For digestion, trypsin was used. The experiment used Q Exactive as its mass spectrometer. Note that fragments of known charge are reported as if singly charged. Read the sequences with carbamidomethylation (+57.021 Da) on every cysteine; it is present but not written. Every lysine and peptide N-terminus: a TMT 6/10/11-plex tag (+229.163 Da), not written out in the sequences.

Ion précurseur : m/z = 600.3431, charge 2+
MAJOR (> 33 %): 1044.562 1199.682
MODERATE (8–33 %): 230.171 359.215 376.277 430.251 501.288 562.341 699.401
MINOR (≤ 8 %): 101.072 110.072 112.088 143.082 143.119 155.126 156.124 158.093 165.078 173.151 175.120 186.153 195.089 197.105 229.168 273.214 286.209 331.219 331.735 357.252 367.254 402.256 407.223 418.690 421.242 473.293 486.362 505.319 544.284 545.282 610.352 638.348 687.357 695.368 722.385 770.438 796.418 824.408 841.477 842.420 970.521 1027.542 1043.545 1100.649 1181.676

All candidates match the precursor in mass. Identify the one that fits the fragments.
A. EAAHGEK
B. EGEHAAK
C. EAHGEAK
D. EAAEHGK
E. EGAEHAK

The answer is A. The b and y ion matches total 13 for A, 6 for B, 7 for C, 9 for D and 5 for E.

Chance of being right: 99%
Peak annotations: {"110.072": "immonium H", "230.171": "intact tag", "331.219": "a1", "359.215": "b1", "376.277": "y1", "402.256": "a2", "421.242": "y6^2+", "430.251": "b2", "473.293": "a3", "501.288": "b3", "505.319": "y2", "562.341": "y3", "610.352": "a4", "638.348": "b4", "695.368": "b5", "699.401": "y4", "770.438": "y5", "796.418": "a6", "824.408": "b6", "841.477": "y6", "1199.682": "precursor"}